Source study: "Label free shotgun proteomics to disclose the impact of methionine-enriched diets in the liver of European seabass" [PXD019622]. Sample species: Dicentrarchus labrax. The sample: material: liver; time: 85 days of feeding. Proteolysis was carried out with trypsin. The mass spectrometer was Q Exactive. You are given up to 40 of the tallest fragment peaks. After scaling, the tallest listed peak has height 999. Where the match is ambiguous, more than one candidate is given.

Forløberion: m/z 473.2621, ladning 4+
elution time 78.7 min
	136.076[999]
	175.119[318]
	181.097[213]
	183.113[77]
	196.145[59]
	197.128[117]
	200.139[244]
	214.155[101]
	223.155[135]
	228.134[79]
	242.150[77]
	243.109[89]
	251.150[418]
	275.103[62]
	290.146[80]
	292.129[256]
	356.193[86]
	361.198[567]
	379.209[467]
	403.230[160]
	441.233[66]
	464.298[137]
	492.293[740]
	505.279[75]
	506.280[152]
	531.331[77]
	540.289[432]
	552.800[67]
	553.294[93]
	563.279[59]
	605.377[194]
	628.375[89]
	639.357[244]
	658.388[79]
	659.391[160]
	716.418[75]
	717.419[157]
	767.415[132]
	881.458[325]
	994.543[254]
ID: HLQIIYQINQVHLDR
Assignment confidence: very strong, 99%
Modified residues: none
Formula: C85H136N26O23
Calculated mass: 1889.0272 Da
Matched intensity: 82%
Backbone bonds with an ion: 12 of 14
Protein: Alpha-1,4 glucan phosphorylase (pygl, A0A8C4IMS3)
Location: 437-451
Organism: Dicentrarchus labrax
Neutral mass: 1889.019 Da
Order taken from the database: H1-L2, Y6-Q7
Peak labels:
136.076 immonium Y
175.119 y1
200.139 internal IN-CO
214.155 internal LQ-CO
223.155 a2
228.134 internal IN
242.150 internal LQ
243.109 internal NQ
251.150 b2
290.146 y2
292.129 internal YQ
356.193 internal QIN
361.198 b3-H2O
379.209 b3
403.230 y3
441.233 y7²⁺
464.298 a4
492.293 b4
540.289 y4
552.800 y9-H2O²⁺
553.294 y9-NH3²⁺
605.377 b5
639.357 y5
767.415 y6
881.458 y7
994.543 y8